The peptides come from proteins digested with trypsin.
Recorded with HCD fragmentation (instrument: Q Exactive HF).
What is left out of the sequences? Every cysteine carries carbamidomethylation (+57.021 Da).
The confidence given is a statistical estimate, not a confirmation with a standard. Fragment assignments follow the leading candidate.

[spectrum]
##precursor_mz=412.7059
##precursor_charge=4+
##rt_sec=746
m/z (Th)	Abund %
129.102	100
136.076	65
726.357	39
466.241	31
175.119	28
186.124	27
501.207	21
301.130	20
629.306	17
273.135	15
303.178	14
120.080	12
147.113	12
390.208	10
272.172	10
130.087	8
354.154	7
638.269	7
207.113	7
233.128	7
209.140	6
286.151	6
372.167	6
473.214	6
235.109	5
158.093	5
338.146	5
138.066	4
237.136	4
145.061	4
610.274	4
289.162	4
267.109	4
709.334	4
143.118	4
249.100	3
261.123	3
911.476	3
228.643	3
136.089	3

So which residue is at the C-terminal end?
Arginine, i.e. R.

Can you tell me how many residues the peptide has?
13 amino acid residues.

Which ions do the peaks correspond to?
y1 at 175.119 | y2 at 303.178 | y3 at 466.241 | y4 at 629.306 | y5 at 726.357 | y7 at 911.476 | b2 at 301.130 | b3 at 372.167 | b4 at 501.207 | b5 at 638.269 | y1-NH3 at 158.093 | y2-NH3 at 286.151 | y5-NH3 at 709.334 | b3-H2O at 354.154 | a2 at 273.135 | a4 at 473.214 | a5 at 610.274 | internal GK at 186.124 | internal YA-CO at 207.113 | internal HV-CO at 209.140 | internal PY-CO at 233.128 | internal YA at 235.109 | internal HV at 237.136 | internal EH-H2O at 249.100 | internal PY at 261.123 | internal EH at 267.109 | internal AEH at 338.146 | Y immonium at 136.076

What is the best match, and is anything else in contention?
1. HYAEHVGKPYYQR (secure)

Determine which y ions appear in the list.
y1, y2, y3, y4, y5 and y7.

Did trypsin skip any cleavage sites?
None.